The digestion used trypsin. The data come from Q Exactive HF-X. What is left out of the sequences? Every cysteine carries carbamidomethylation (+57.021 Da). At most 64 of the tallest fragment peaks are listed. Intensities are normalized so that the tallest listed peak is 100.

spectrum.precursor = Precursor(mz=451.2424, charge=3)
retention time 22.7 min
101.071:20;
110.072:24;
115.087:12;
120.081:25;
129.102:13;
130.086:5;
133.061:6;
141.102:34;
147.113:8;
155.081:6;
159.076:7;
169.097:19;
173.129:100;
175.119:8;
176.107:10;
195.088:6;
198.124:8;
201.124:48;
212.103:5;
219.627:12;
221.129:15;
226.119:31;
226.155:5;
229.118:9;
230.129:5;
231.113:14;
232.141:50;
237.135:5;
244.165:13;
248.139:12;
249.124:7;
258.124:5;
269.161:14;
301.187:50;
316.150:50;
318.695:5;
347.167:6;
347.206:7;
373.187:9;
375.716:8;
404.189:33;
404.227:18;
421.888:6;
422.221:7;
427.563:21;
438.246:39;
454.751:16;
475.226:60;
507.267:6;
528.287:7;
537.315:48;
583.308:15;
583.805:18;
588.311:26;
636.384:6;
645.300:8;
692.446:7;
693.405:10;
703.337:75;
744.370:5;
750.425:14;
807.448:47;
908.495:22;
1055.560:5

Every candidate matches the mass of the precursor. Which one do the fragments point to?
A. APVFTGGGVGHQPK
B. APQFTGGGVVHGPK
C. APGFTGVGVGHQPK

B, APQFTGGGVVHGPK.

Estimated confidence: 0.99
Peaks accounted for:
147.113,y1
244.165,y2
301.187,y3
438.246,y4
219.627,y4^2+
537.315,y5
269.161,y5^2+
636.384,y6
318.695,y6^2+
693.405,y7
347.206,y7^2+
750.425,y8
375.716,y8^2+
807.448,y9
404.227,y9^2+
908.495,y10
454.751,y10^2+
1055.560,y11
528.287,y11^2+
427.563,y13^3+
169.097,b2
129.102,y1-H2O
130.086,y1-NH3
226.155,y2-H2O
583.308,y12-H2O^2+
583.805,y12-NH3^2+
141.102,a2
155.081,internal GP
159.076,internal TG
195.088,internal HG
198.124,internal PQ-CO
221.129,internal FT-CO
226.119,internal PQ
231.113,internal FT-H2O
237.135,internal VH
249.124,internal FT
373.187,internal PQF
101.071,Imm-Q
110.072,Imm-H
120.081,Imm-F